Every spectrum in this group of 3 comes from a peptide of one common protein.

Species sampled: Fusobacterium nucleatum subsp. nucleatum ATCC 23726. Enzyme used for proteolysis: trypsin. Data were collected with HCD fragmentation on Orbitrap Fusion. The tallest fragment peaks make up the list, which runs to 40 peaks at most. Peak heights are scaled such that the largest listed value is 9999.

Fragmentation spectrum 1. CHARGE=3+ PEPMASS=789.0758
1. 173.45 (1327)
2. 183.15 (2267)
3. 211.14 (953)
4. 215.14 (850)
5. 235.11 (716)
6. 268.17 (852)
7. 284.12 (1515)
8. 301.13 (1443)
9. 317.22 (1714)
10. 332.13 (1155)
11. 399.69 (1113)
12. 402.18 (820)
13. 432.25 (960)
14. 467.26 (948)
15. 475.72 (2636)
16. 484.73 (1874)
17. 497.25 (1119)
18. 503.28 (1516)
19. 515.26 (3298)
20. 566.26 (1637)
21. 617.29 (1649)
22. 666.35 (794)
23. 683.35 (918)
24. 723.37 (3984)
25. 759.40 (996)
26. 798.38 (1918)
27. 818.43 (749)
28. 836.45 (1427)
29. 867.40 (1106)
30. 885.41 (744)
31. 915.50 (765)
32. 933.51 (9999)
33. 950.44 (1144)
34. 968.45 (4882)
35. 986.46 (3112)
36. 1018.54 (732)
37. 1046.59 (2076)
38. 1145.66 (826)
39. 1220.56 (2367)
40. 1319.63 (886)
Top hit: HYTLPADSTYAVLPIGYADGLK - 99%
Marked peaks:
- 183.15: LP-CO internal
- 211.14: LP internal
- 215.14: TL internal
- 235.11: YA internal
- 268.17: PIG internal
- 284.12: PAD internal
- 301.13: b2+
- 317.22: y3+
- 399.69: b7++
- 402.18: b3+
- 432.25: y4+
- 467.26: y9++
- 484.73: b9-H2O++
- 497.25: b4-H2O+
- 503.28: y5+
- 515.26: b4+
- 566.26: b10-H2O++
- 617.29: PIGYAD internal
- 666.35: y6+
- 683.35: b6+
- 723.37: y7+
- 798.38: b7+
- 836.45: y8+
- 867.40: b8-H2O+
- 885.41: b8+
- 915.50: y9-H2O+
- 933.51: y9+
- 968.45: b9-H2O+
- 986.46: b9+
- 1046.59: y10+
- 1145.66: y11+
- 1220.56: b11+
- 1319.63: b12+

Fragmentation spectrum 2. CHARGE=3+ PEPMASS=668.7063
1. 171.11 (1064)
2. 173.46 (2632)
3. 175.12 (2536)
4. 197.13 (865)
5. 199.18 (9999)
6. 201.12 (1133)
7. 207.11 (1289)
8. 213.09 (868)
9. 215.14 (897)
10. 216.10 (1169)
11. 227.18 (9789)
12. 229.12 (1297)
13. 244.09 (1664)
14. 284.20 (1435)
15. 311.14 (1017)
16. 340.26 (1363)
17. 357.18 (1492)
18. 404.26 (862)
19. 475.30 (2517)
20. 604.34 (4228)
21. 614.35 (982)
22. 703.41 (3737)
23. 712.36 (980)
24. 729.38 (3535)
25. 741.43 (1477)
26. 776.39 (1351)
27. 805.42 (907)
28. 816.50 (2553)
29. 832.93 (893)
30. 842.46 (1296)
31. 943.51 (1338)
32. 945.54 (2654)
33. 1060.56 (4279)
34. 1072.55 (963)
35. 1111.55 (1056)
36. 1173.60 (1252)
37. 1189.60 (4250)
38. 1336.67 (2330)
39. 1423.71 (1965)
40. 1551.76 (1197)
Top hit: ILILGASFEDELVEATKR - 99%
Marked peaks:
- 171.11: LG internal
- 175.12: y1+
- 199.18: a2+
- 201.12: VE-CO internal
- 216.10: GAS internal
- 227.18: b2+
- 229.12: VE internal
- 284.20: ILG internal
- 340.26: b3+
- 404.26: y3+
- 475.30: y4+
- 604.34: y5+
- 703.41: y6+
- 712.36: y12++
- 776.39: y14++
- 816.50: y7+
- 832.93: y15++
- 945.54: y8+
- 1060.56: y9+
- 1189.60: y10+
- 1336.67: y11+
- 1423.71: y12+
- 1551.76: y14+

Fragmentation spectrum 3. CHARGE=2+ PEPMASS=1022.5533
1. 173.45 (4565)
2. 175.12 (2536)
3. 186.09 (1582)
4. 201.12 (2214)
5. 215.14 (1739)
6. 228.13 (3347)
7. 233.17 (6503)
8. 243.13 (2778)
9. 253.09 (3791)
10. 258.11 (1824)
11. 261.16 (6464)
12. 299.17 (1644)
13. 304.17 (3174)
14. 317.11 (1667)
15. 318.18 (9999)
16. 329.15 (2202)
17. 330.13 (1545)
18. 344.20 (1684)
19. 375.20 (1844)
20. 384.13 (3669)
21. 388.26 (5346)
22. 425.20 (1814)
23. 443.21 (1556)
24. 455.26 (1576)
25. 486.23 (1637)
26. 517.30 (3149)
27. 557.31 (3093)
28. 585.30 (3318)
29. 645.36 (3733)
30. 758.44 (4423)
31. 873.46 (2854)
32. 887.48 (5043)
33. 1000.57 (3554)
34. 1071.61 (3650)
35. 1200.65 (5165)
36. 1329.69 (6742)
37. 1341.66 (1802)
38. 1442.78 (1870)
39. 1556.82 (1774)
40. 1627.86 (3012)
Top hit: LFGVANLEEAIELQEAGIK - 99%
Marked peaks:
- 186.09: AN internal
- 215.14: LE-CO internal
- 228.13: NL internal
- 233.17: a2+
- 243.13: LE internal
- 258.11: QE internal
- 261.16: b2+
- 299.17: ANL internal
- 304.17: FGV internal
- 318.18: b3+
- 329.15: QEA internal
- 330.13: EEA internal
- 375.20: FGVA internal
- 388.26: y4+
- 443.21: LEEA internal
- 517.30: y5+
- 585.30: b6-NH3+
- 645.36: y6+
- 758.44: y7+
- 887.48: y8+
- 1000.57: y9+
- 1071.61: y10+
- 1200.65: y11+
- 1329.69: y12+
- 1442.78: y13+
- 1556.82: y14+
- 1627.86: y15+

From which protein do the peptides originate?
Alanine racemase (alr, Q8RGA2).

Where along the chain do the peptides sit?
LFGVANLEEAIELQEAGIK (55-73), ILILGASFEDELVEATKR (76-93), HYTLPADSTYAVLPIGYADGLK (254-275).

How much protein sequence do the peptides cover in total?
17% coverage, from 59 of 354 residues.